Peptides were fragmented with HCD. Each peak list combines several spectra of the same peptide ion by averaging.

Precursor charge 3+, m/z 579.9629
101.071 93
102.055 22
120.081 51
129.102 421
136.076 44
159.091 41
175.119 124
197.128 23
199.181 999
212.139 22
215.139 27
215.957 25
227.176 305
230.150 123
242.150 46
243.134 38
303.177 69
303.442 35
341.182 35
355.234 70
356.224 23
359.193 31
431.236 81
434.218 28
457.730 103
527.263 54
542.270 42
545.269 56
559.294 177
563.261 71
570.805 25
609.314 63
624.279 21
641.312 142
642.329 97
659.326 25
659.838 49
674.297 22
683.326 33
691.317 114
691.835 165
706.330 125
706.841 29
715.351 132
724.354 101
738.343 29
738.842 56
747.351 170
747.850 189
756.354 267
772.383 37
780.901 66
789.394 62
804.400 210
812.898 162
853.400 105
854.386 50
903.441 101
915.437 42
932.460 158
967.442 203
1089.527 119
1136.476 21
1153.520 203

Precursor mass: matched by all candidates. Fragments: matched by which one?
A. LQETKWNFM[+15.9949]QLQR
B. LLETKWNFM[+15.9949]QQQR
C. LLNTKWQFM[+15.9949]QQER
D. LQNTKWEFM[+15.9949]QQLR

Answer: B
Tally of matched b and y ions: 4 for A, 13 for B, 5 for C and 7 for D.

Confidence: 99%
Labelled peaks: 175.12 is y1, 303.18 is y2, 431.24 is y3, 559.29 is y4, 706.33 is y5, 853.40 is y6, 967.44 is y7, 1153.52 is y8, 641.31 is y9++, 691.84 is y10++, 756.35 is y11++, 812.90 is y12++, 227.18 is b2, 542.27 is y4-NH3, 642.33 is y5-CH4SO, 789.39 is y6-CH4SO, 903.44 is y7-CH4SO, 1089.53 is y8-CH4SO, 609.31 is y9-CH4SO++, 659.84 is y10-CH4SO++, 683.33 is y10-NH3++, 724.35 is y11-CH4SO++, 747.35 is y11-H2O++, 747.85 is y11-NH3++, 780.90 is y12-CH4SO++, 199.18 is a2, 212.14 is internal TK-H2O, 215.14 is internal LE-CO, 230.15 is internal TK, 243.13 is internal LE, 341.18 is internal ETK-H2O, 359.19 is internal ETK, 545.27 is internal ETKW, 101.07 is immonium Q, 102.06 is immonium E, 120.08 is immonium F, 159.09 is immonium W